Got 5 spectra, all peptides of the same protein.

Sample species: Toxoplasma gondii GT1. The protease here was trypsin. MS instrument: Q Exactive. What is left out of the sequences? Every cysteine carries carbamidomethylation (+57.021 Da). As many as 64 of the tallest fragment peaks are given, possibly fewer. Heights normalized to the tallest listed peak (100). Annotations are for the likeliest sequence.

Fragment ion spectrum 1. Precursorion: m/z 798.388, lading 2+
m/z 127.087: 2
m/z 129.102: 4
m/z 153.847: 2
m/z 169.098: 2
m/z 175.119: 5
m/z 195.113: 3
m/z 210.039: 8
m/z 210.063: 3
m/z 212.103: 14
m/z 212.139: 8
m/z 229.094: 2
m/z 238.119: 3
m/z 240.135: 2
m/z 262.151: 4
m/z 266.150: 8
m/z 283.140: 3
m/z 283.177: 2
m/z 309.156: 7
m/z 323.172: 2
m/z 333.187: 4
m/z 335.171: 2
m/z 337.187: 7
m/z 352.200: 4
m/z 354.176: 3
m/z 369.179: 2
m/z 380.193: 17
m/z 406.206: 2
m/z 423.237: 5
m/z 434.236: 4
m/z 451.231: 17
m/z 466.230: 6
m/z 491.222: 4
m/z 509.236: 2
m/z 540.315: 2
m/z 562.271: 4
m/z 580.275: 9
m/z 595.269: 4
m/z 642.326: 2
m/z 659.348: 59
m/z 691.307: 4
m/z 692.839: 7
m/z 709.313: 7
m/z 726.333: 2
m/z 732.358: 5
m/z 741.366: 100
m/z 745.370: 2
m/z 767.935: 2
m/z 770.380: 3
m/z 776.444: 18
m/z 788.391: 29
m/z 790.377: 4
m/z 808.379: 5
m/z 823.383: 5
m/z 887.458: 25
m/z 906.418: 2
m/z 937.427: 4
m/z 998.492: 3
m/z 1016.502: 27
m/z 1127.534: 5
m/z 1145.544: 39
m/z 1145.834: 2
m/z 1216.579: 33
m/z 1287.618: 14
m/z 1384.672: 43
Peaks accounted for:
175.119 → y1
262.151 → y2
333.187 → y3
434.236 → y4
659.348 → y6
788.391 → y7
887.458 → y8
1016.502 → y9
1145.544 → y10
1216.579 → y11
1287.618 → y12
1384.672 → y13
692.839 → y13(2+)
741.366 → y14(2+)
212.103 → b3
309.156 → b4
380.193 → b5
451.231 → b6
580.275 → b7
709.313 → b8
808.379 → b9
937.427 → b10
642.326 → y6-17
770.380 → y7-18
998.492 → y9-18
1127.534 → y10-18
732.358 → y14-18(2+)
691.307 → b8-18
790.377 → b9-18
352.200 → a5
423.237 → a6
169.098 → PA internal
195.113 → PP internal
240.135 → PAA internal
266.150 → PPA internal
323.172 → GPPA internal
337.187 → PPAA internal
369.179 → PAAE internal
466.230 → PPAAE internal
595.269 → PPAAEE internal
Candidates, best first:
1) GGPPAAEEVEPQTASR (confidence 0.99)

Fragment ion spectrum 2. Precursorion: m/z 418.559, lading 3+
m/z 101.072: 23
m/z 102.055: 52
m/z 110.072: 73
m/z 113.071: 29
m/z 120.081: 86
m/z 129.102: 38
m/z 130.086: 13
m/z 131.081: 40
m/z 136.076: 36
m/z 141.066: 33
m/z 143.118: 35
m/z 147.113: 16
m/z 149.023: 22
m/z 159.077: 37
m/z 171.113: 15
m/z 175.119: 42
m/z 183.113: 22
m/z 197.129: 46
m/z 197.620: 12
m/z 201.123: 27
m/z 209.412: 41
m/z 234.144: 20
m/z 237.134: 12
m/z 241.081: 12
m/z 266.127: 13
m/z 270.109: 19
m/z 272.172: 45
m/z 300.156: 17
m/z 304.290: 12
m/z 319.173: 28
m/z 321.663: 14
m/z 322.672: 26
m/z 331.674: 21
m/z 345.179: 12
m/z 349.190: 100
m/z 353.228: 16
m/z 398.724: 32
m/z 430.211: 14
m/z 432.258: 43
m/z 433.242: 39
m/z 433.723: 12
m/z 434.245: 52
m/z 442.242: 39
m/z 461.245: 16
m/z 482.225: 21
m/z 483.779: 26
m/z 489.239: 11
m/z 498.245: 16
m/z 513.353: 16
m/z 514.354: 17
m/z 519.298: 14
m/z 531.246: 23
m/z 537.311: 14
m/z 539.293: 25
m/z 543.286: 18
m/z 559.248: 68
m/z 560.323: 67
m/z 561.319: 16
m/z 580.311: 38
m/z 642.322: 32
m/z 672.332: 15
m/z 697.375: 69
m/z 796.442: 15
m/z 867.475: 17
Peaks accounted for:
175.119 → y1
319.173 → y3
432.258 → y4
560.323 → y5
697.375 → y6
349.190 → y6(2+)
796.442 → y7
398.724 → y7(2+)
867.475 → y8
434.245 → y8(2+)
483.779 → y9(2+)
159.077 → b2
543.286 → y5-17
539.293 → y10-18(2+)
141.066 → b2-18
270.109 → b3-18
131.081 → a2
300.156 → EVA internal
101.072 → imm. Q
102.055 → imm. E
110.072 → imm. H
Candidates, best first:
1) GTEVAVHQLGSR (confidence 0.99)

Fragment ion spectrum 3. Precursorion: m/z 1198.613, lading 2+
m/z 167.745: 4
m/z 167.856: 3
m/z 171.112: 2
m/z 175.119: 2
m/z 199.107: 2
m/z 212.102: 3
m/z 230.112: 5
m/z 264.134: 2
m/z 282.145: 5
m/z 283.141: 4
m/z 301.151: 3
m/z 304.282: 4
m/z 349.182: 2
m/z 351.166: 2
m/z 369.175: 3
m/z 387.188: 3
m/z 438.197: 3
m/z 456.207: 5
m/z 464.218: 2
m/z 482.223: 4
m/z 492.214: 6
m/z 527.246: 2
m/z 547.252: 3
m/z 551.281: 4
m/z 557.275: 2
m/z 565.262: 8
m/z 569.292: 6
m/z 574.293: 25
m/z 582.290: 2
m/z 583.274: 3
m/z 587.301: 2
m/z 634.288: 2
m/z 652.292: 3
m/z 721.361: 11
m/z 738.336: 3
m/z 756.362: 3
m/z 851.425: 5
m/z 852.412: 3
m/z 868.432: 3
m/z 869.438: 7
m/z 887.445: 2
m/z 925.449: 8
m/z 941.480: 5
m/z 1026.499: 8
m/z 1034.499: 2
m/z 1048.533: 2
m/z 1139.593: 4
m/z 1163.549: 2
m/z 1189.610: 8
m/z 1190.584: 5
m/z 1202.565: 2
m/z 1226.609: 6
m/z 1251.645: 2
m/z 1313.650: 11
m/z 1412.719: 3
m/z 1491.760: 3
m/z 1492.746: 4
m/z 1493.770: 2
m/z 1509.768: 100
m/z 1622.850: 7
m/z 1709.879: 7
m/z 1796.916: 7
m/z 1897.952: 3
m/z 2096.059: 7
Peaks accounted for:
175.119 → y1
349.182 → y3
574.293 → y6
721.361 → y7
868.432 → y8
925.449 → y9
1026.499 → y10
1139.593 → y11
1226.609 → y12
1313.650 → y13
1412.719 → y14
1509.768 → y15
1622.850 → y16
1709.879 → y17
1796.916 → y18
1897.952 → y19
2096.059 → y21
1048.533 → y21(2+)
230.112 → b2
301.151 → b3
887.445 → b9
1491.760 → y15-18
1492.746 → y15-17
212.102 → b2-18
283.141 → b3-18
482.223 → b5-17
582.290 → b6-18
583.274 → b6-17
869.438 → b9-18
1189.610 → precursor-18(2+)
171.112 → PT-28 internal
199.107 → PT internal
387.188 → PTTS internal
587.301 → PTTSSI internal
Candidates, best first:
1) QTAPTTSSIPVSSLTGFFPGASSR (confidence 0.99)

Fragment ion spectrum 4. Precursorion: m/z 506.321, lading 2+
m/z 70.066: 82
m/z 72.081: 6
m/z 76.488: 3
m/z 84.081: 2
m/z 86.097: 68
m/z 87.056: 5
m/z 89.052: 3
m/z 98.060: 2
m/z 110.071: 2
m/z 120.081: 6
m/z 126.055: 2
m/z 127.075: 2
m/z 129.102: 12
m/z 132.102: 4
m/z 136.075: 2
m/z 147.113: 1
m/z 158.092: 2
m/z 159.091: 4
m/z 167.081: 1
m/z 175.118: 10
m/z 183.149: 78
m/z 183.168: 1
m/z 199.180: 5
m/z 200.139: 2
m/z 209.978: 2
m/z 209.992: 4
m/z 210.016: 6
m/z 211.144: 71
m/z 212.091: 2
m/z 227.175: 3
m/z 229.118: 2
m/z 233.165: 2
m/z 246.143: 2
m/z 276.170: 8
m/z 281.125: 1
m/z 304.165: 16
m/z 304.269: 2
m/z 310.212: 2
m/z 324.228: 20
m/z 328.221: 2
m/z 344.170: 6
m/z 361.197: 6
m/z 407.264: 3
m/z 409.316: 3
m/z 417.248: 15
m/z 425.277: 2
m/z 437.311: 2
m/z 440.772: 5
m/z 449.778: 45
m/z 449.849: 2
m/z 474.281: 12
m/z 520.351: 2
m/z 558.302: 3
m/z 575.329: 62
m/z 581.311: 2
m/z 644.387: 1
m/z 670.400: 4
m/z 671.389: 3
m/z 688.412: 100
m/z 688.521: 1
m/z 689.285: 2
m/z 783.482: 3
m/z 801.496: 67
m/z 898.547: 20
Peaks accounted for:
175.118 → y1
361.197 → y2
474.281 → y3
575.329 → y4
688.412 → y5
801.496 → y6
898.547 → y7
449.778 → y7(2+)
211.144 → b2
324.228 → b3
437.311 → b4
158.092 → y1-17
344.170 → y2-17
558.302 → y4-17
670.400 → y5-18
671.389 → y5-17
783.482 → y6-18
440.772 → y7-18(2+)
520.351 → b5-18
183.149 → a2
409.316 → a4
199.180 → LL-28 internal
227.175 → LL internal
310.212 → LLT-18 internal
328.221 → LLT internal
425.277 → PLLT internal
70.066 → imm. P
86.097 → imm. L/I
159.091 → imm. W
Candidates, best first:
1) LPLLTLWR (confidence 0.99)

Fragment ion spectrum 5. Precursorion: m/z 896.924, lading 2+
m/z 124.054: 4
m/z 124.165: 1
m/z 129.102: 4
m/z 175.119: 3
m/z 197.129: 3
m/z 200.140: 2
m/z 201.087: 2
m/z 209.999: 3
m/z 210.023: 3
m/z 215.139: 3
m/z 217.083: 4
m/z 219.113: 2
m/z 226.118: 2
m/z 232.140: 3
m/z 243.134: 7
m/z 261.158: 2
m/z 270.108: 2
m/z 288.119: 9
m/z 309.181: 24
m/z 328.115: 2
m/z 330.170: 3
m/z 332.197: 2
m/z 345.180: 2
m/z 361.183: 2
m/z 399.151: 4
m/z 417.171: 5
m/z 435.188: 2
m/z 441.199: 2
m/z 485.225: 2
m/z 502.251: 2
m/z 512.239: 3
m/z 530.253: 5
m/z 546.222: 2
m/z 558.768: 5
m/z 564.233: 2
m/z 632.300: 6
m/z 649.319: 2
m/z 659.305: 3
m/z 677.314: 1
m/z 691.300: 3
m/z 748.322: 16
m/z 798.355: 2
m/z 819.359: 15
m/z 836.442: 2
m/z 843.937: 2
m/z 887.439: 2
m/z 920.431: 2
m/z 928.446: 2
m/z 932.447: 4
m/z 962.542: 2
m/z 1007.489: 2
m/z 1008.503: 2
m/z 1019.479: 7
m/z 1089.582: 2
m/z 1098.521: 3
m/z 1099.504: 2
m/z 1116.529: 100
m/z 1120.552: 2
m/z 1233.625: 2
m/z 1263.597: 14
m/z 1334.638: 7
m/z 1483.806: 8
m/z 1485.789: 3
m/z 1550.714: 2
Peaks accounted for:
175.119 → y1
232.140 → y2
361.183 → y3
691.300 → y7
748.322 → y8
819.359 → y9
932.447 → y10
1019.479 → y11
1116.529 → y12
558.768 → y12(2+)
1263.597 → y13
632.300 → y13(2+)
1334.638 → y14
1550.714 → y16
243.134 → b2
330.170 → b3
677.314 → b6
1098.521 → y12-18
1099.504 → y12-17
441.199 → b4-18
512.239 → b5-18
659.305 → b6-18
215.139 → a2
649.319 → a6
201.087 → EA internal
217.083 → ES internal
219.113 → AF internal
270.108 → SEA-18 internal
288.119 → SEA internal
435.188 → SEAF internal
Candidates, best first:
1) LESEAFPSLAGGGSEEGR (confidence 0.99)

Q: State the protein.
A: GYF domain-containing protein (TGGT1_298610, S7ULJ6).